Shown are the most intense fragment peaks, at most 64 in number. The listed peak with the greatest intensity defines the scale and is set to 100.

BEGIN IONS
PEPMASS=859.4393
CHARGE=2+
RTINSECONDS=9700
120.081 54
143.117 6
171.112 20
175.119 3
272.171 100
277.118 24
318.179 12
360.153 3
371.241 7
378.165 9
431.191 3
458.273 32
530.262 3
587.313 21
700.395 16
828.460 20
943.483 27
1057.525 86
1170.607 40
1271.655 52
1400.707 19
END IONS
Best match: VAFETLNDQLESVPR
Match probability: 99%
Elemental formula: C75H120N20O26; Precursor error: -2.5 ppm; From protein: RNA polymerase-associated protein RapA (rapA, Q88NR0); Stretches of unproven order: V1-A2
Peaks accounted for: [(175.119, "y1"), (272.171, "y2"), (371.241, "y3"), (458.273, "y4"), (587.313, "y5"), (700.395, "y6"), (828.460, "y7"), (943.483, "y8"), (1057.525, "y9"), (1170.607, "y10"), (1271.655, "y11"), (1400.707, "y12"), (171.112, "b2"), (318.179, "b3"), (530.262, "b5-H2O"), (143.117, "a2"), (277.118, "int FE"), (360.153, "int FET-H2O"), (378.165, "int FET"), (120.081, "imm. F")]

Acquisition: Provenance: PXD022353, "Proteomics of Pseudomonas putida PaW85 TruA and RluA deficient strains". Biological source: Pseudomonas putida KT2440. The study asks how loss of the tRNA pseudouridine synthases TruA or RluA changes the proteome of Pseudomonas putida, in relation to an elevated mutation frequency. Wild-type, truA deletion and rluA deletion strains were grown in three independent cultures each to mid-log phase and compared by label-free whole-cell proteomics. Experimental condition: strain: PaW85 (KT2440 isogenic); material: whole cells; genotype: wild type; medium: M9 glucose + casamino acids; time: mid-log phase. Proteins were proteolysed with trypsin. Instrument of acquisition: LTQ Orbitrap XL.